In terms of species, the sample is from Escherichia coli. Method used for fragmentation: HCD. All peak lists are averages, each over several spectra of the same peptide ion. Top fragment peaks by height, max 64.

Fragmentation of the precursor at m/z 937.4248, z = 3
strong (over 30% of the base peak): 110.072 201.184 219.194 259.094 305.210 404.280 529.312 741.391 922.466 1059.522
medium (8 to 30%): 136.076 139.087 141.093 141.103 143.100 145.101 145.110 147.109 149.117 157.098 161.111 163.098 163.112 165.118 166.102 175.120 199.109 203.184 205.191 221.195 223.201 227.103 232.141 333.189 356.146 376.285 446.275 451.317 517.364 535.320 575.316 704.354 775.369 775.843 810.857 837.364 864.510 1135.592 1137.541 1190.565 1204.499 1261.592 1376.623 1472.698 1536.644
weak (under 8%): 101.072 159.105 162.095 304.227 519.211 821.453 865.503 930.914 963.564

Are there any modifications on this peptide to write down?
Yes, the following: an iTRAQ 8-plex tag on the N-terminus, carbamidomethylation on C4, deamidation on N6 and carbamidomethylation on C11.

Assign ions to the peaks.
404.280 → b(1)
110.072 → imm. H
922.466 → y(8)
1059.522 → y(9)
305.210 → whole tag
175.120 → y(1)
517.364 → b(2)
446.275 → y(4)
376.285 → a(1)
810.857 → b(13)²⁺
1376.623 → y(12)
1261.592 → y(11)
1190.565 → y(10)
1536.644 → y(13)
575.316 → y(5)
333.189 → y(3)
704.354 → y(6)
232.141 → y(2)
1137.541 → b(9)
837.364 → y(14)²⁺
821.453 → b(5)

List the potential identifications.
(+304.21)-VLSC(+57.02)GN(+0.98)GGSHC(+57.02)DAMHFAEELTGR (confidence 99%)

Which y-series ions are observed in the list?
y1, y2, y3, y4, y5, y6, y8, y9, y10, y11, y12, y13 and y14.

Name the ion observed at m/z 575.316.
m/z 575.316 is identified as y(5), representing the last 5 residues (ELTGR), charge 1+.

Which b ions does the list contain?
b1, b2, b5, b9 and b13.

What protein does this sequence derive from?
Phosphoheptose isomerase (gmhA, P63224), residues 47 to 69.